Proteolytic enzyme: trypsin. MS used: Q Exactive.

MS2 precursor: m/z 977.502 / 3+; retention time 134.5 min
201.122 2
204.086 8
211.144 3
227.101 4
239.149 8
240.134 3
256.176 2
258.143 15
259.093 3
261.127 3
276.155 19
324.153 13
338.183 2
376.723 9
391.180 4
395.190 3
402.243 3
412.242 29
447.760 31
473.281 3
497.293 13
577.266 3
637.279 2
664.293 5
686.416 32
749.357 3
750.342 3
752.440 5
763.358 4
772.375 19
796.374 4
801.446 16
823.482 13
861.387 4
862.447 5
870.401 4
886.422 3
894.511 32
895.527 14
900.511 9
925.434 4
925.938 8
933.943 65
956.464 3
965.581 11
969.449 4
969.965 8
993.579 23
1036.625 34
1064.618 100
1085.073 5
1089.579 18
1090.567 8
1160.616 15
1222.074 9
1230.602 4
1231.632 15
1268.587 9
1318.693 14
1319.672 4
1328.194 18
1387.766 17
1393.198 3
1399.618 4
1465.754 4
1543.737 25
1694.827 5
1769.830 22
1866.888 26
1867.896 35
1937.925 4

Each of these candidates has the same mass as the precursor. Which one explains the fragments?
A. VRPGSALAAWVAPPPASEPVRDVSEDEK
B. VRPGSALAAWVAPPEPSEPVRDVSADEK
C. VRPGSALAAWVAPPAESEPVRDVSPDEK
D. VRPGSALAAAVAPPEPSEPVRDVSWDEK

Candidate D: VRPGSALAAAVAPPEPSEPVRDVSWDEK. b and y ions that find a matching peak: 8 for A, 9 for B, 9 for C and 25 for D.

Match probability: 0.99
Labelled peaks:
- y2, 276.155
- y3, 391.180
- y4, 577.266
- y5, 664.293
- y6, 763.358
- y10, 1230.602
- y13, 1543.737
- y13 2+, 772.375
- y15, 1769.830
- y16, 1866.888
- y16 2+, 933.943
- y17, 1937.925
- y17 2+, 969.449
- b2, 256.176
- b8, 752.440
- b8 2+, 376.723
- b9, 823.482
- b9 2+, 412.242
- b10, 894.511
- b10 2+, 447.760
- b11, 993.579
- b11 2+, 497.293
- b12, 1064.618
- b15, 1387.766
- b26 2+, 1328.194
- y2-H2O, 258.143
- y16-NH3 2+, 925.434
- b2-NH3, 239.149
- b26-NH3 2+, 1319.672
- a11, 965.581
- a12, 1036.625
- prec 2+, 1465.754
- internal PE, 227.101
- internal PPE, 324.153
- internal APPE, 395.190
- internal PPEPSE, 637.279
- y16-NH3 2+ M+1, 925.938
- y16 M+1, 1867.896